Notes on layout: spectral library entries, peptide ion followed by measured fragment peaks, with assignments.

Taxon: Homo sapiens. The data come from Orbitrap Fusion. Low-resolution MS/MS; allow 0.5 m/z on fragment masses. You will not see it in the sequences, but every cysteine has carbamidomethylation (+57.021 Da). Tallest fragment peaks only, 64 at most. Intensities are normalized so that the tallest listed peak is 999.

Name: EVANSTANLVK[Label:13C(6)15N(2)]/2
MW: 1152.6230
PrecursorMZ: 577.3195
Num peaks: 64
129.11 117
136.05 494
137.07 303
141.08 112
147.10 66
155.06 244 y_1
156.05 63
157.06 93
171.04 139
183.08 441
184.10 104
185.10 145
186.07 151
200.14 121
201.09 999 a_2
202.08 177
211.07 128 b_2-H2O
226.15 65
228.06 70
229.02 204 b_2
235.07 79
244.05 78
249.15 296
250.12 117
252.06 96
254.13 173 y_2
261.04 87
278.18 79
282.08 80 b_3-H2O
299.18 70
300.10 100 b_3
313.21 126
351.13 89
356.17 69
367.16 104 y_3
374.17 93
389.18 62
400.16 62
418.92 76
427.38 77
428.16 66
470.18 64
481.24 153 y_4
487.17 71
541.23 77
542.25 81
549.21 62
552.32 201 y_5
567.87 158
653.36 184 y_6
654.31 84 y_6 iso1
655.33 71
672.24 67
740.35 290 y_7
741.35 129 y_7 iso1
752.31 64
757.32 68
837.41 96 y_8-NH3
854.40 343 y_8
855.37 175 y_8 iso1
876.38 148
908.42 112 y_9-NH3
925.45 430 y_9
926.45 208 y_9 iso1
Confidence in the match: confident

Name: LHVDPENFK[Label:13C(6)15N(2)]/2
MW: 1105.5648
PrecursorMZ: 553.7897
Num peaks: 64
110.07 633 imm(H)
120.10 475 imm(F)
129.11 188
130.10 168
136.05 353
137.09 931 y_1-H2O
147.11 151
155.09 468 y_1
166.02 368
173.09 222
178.12 147
185.10 120
187.11 99
199.17 107
201.13 347
209.12 165
221.14 170
223.13 343 a_2
229.08 138
234.12 435
237.06 164
249.09 288
250.12 116
251.15 984 b_2
252.12 192
267.06 194
268.12 207
269.13 230
270.15 114
284.15 162 y_2-H2O
285.16 247 y_2-NH3
286.16 337
302.21 142 y_2
310.16 178
341.08 215
342.17 116
350.18 226 b_3
352.16 173
380.23 256
383.19 177
399.23 141 y_3-NH3
416.20 170 y_3
435.19 143
454.74 246
460.19 106
465.27 157 b_4
488.40 166
497.34 441 y_8^2
527.29 100
536.31 107
564.25 137
625.27 119 y_5-NH3
642.29 999 y_5
643.28 350 y_5 iso1
677.31 290
683.27 116
708.36 121
757.36 213 y_6
806.31 252
807.27 141
839.41 171 y_7-NH3
856.38 313 y_7
857.38 153 y_7 iso1
905.41 177
Confidence in the match: confident

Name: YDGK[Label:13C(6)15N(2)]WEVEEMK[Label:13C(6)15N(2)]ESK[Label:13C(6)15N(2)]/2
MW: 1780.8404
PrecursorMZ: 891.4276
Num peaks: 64
155.11 152 y_1
159.04 173 imm(W)
194.13 999
242.12 475 y_2
251.12 215 a_2
268.04 147
279.08 213 b_2
291.10 299
309.12 162
316.13 139
319.13 152
353.21 295 y_3-H2O
358.17 139
371.10 270 y_3
373.25 176
454.20 227 b_4-H2O
489.29 140 y_4-H2O or y_8-H2O^2
491.19 293
507.30 399 y_4
510.24 226
519.23 541
520.27 275
526.30 166
604.32 245
605.30 159
629.24 164
630.25 186 a_5
631.46 154
632.28 574
633.32 378
638.25 392 y_5
640.31 222 b_5-H2O
656.45 163
658.31 346 b_5
659.25 203
744.34 155
745.40 325
746.40 250
752.52 357 y_12^2
753.42 160
767.35 245 y_6
787.31 164 b_6
788.39 146
810.04 161 y_13^2
816.35 177
823.41 143
873.44 244
874.38 412
875.41 156
882.51 225 prec-H2O^2
883.39 141
886.33 159 b_7
896.41 396 y_7
897.35 206 y_7 iso1
995.45 454 y_8
996.45 287 y_8 iso1
1070.44 164
1124.46 606 y_9
1125.48 441 y_9 iso1
1126.49 155
1275.49 146 b_10
1310.53 739 y_10
1311.54 666 y_10 iso1
1312.47 342
Confidence in the match: confident

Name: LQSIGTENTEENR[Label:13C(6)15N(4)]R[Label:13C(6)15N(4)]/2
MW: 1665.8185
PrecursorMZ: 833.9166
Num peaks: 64
173.10 91
185.13 338 y_1
225.10 129 b_2-NH3
242.13 558 b_2
243.10 79
311.17 318 b_3-H2O
312.14 129
329.14 335 b_3
330.19 75
424.25 83 b_4-H2O
447.25 94 y_3-H2O
465.30 213 y_3
469.66 150 y_7^2
470.27 85
576.33 102 y_4-H2O
594.36 121 y_4
613.34 142 y_10^2
670.03 201 y_11^2
704.50 87 y_12-H2O^2
705.36 96 y_5-H2O
713.53 356 y_12^2
714.51 63
759.54 67
768.58 145
777.59 213 y_13^2
803.04 158
806.47 105 y_6-H2O
807.50 93
808.55 63
812.07 333
812.87 83
816.17 212
817.05 167
825.12 999 prec-H2O^2
825.94 455
920.38 144 y_7-H2O
921.38 79
938.39 102 y_7
1041.39 63
1049.43 125 y_8-H2O
1059.37 65
1150.45 113 y_9-H2O
1151.38 77 y_9-H2O iso1
1162.45 90
1163.42 81
1190.45 62
1207.45 463
1208.43 331
1209.48 97
1225.46 164 y_10
1226.41 81 y_10 iso1
1320.52 104
1321.52 78
1362.58 67
1407.56 296 y_12-H2O
1408.53 218 y_12-H2O iso1
1409.55 86
1425.55 90 y_12
1426.57 85 y_12 iso1
1482.59 83 b_13
1483.54 85 b_13 iso1
1500.57 131
1501.58 112
1502.64 74
Confidence in the match: confident

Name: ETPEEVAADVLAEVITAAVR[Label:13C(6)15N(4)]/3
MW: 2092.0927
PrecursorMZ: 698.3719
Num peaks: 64
185.19 428 y_1
201.14 210
203.15 85 a_2
213.13 109 b_2-H2O
227.13 151
231.09 73 b_2
258.13 76
284.22 109 y_2
300.15 58 a_3
314.22 91
355.26 183 y_3
356.17 356
357.19 162
406.29 95
426.28 343 y_4
427.26 118 y_4 iso1
439.24 59 b_4-H2O
455.23 189
456.21 96
462.99 209
470.25 63 y_9^2
498.33 123
526.30 138
527.33 745 y_5
528.29 191 y_5 iso1
568.30 160
569.29 101
586.25 67 b_5
597.23 77
639.52 102
640.41 999 y_6
641.37 338 y_6 iso1
642.34 81
667.34 153 b_6-H2O
668.32 78 b_6-H2O iso1
685.31 118 b_6
686.29 59 b_6 iso1
694.25 59
712.31 275
713.27 161
738.34 118 b_7-H2O
739.47 576 y_7
740.44 244 y_7 iso1
756.33 74 b_7
811.36 207
812.33 139
813.35 62
868.46 601 y_8
869.43 303 y_8 iso1
870.41 77
924.38 135 b_9-H2O
925.40 93 b_9-H2O iso1
939.51 664 y_9
940.47 354 y_9 iso1
941.50 120
942.34 194 b_9
943.34 122 b_9 iso1
1023.36 81
1041.41 145 b_10
1042.40 109 b_10 iso1
1052.56 250 y_10
1053.55 149 y_10 iso1
1054.55 62
1124.51 64
Confidence in the match: confident